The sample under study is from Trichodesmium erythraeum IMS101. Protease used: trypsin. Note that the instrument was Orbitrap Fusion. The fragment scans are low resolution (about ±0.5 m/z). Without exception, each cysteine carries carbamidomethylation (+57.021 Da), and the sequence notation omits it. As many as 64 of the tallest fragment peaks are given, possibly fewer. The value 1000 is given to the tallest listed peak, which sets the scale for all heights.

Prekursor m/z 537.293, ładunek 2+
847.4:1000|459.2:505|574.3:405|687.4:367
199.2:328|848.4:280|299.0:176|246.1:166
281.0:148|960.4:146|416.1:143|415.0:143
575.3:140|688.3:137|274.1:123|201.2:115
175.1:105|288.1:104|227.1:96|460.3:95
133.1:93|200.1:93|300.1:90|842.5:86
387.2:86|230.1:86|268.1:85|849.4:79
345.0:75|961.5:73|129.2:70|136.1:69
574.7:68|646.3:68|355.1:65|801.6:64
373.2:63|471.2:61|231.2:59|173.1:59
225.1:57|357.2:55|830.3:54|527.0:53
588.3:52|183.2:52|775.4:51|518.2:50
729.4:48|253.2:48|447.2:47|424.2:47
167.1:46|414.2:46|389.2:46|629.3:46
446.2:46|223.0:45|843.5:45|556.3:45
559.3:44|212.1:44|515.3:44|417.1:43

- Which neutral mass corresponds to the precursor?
  The expression (m/z − 1.00728) × 2 evaluates to 1072.571 Da.

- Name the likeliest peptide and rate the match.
  ILCLDGGGIR
Match confidence: very strong

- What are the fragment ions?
    175.1 y1
  199.2 a2
  227.1 b2
  230.1 y5++
  288.1 y2
  387.2 b3
  424.2 y8++
  459.2 y5
  460.3 y5 13C
  556.3 y6-H2O
  574.3 y6
  687.4 y7
  688.3 y7 13C
  729.4 b7
  830.3 y8-NH3
  847.4 y8
  848.4 y8 13C
  960.4 y9
  961.5 y9 13C